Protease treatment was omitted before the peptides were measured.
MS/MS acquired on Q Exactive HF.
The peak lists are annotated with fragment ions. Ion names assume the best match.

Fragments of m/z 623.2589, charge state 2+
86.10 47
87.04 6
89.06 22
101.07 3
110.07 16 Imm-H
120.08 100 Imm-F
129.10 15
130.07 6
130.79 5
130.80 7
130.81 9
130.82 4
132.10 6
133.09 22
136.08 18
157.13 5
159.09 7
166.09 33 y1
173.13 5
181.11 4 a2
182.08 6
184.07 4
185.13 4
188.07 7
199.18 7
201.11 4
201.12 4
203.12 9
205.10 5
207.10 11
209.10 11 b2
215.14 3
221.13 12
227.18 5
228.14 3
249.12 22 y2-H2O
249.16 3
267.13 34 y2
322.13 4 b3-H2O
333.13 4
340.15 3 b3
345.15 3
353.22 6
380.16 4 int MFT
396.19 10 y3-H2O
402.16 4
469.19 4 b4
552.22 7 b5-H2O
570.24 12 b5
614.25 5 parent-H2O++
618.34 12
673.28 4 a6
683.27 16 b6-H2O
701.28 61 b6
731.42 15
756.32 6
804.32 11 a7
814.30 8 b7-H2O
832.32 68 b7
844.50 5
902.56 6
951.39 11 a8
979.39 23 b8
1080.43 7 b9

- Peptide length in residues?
  A total of 10 residues.

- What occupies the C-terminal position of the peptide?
  That is phenylalanine (F).

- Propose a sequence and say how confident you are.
  HAMETMMFTF [high]

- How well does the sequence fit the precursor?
  The calculated m/z comes out at 623.2587, for an error of +0.3 ppm.

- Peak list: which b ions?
  b2, b3, b4, b5, b6, b7, b8 and b9.